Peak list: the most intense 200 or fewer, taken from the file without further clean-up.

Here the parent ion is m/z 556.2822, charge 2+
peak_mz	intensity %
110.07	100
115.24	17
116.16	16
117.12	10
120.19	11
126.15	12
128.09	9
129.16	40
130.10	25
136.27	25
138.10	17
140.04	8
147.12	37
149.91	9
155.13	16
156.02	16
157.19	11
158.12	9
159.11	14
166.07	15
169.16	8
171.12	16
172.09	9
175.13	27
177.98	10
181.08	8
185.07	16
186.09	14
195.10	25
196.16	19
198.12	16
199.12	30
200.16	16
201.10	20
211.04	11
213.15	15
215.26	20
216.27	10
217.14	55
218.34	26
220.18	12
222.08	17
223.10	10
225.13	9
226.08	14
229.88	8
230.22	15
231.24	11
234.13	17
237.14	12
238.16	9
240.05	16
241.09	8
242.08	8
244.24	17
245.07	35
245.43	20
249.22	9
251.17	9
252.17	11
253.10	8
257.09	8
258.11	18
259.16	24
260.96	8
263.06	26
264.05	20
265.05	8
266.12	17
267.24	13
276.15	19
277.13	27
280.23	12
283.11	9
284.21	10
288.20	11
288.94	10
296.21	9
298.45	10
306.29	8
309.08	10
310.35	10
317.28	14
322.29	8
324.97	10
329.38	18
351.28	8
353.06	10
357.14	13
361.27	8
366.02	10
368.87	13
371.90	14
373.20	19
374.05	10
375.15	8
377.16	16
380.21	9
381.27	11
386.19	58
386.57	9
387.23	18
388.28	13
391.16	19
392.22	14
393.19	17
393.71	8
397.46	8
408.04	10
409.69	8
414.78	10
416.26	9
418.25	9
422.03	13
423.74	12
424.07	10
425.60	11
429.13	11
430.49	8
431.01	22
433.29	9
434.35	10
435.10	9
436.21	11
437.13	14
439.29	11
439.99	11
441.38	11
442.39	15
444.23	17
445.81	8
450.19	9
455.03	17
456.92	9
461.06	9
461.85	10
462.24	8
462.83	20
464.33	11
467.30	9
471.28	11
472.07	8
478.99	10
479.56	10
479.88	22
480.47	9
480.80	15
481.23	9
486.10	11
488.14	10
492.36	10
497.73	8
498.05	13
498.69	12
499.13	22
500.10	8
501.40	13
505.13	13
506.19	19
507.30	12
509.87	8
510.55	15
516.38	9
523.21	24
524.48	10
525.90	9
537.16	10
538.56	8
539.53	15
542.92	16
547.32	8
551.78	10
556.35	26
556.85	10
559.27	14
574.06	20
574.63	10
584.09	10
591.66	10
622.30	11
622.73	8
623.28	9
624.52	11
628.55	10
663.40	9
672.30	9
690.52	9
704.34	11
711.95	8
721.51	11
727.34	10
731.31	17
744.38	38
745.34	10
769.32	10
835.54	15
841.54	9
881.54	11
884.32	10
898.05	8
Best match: EM[Oxidation]NVVHPAAK
Probability: 0.99
Modified residues: oxidation on M2
Chemical formula: C47H78N14O15S
Theoretical neutral mass: 1110.5492 Da
Share of listed intensity explained: 12%
Bonds covered: 6 of 9
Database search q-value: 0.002
Precursor neutral mass: 1110.550 Da
Order not fixed by the main ion series: E1-M2, P7-A9
Annotated peaks: 110.07 [immonium H]; 386.19 [y4]; 129.16 [y1-H2O]; 147.12 [y1]; 277.13 [b2]; 523.21 [y5]; 391.16 [b3]; 835.54 [y8]; 721.51 [y7]; 622.30 [y6]; 361.27 [y7++]

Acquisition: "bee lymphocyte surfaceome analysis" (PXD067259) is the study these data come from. In terms of species, the sample is from Apis mellifera. Hemolymph hemocytes pelleted, washed with EDTA-DPBS or EDTA-ABC, cell-surface shaving with trypsin 1 h at 37°C, supernatant further digested 16 h, Omix tip cleanup; nano LC (uPAC column) on Orbitrap Exploris 240, 60 min DDA shotgun. Sample details: material: hemocytes; extract: cell-surface tryptic shaving peptides. Protein cleavage by trypsin. Spectra were acquired by HCD fragmentation; the instrument was Orbitrap Exploris 240. MS2 resolution: low (0.5 m/z tolerance).